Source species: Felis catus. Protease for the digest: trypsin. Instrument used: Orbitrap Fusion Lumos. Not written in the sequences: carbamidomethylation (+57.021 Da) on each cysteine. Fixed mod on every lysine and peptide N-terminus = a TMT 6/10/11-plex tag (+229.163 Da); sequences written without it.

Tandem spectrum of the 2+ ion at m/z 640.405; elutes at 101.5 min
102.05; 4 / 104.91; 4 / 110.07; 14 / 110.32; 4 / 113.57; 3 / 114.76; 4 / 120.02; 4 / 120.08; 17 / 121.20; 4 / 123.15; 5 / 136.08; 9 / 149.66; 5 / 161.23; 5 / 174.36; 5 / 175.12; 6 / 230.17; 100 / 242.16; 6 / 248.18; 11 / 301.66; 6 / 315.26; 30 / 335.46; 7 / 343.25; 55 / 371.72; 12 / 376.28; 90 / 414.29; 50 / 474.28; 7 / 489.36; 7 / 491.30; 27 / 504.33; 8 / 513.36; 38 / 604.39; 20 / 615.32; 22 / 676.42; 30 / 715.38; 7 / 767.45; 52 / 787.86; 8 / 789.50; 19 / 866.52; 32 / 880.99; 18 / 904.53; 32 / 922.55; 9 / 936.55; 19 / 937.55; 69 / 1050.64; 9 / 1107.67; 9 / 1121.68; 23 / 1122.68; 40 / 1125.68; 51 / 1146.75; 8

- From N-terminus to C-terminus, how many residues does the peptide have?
  7 residues.

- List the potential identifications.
  * LAVYIDK - firm

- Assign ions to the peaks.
  cleaved tag 230.17
y1 376.28
y6 937.55
b1 343.25
y4 767.45
b2 414.29
b3 513.36
b6 904.53
y5 866.52
a1 315.26
b4 676.42
y2 491.30
y3 604.39
b5 789.50
Y immonium 136.08
y2-NH3 474.28

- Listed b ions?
  b1, b2, b3, b4, b5 and b6.

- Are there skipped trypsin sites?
  Missed sites: 0.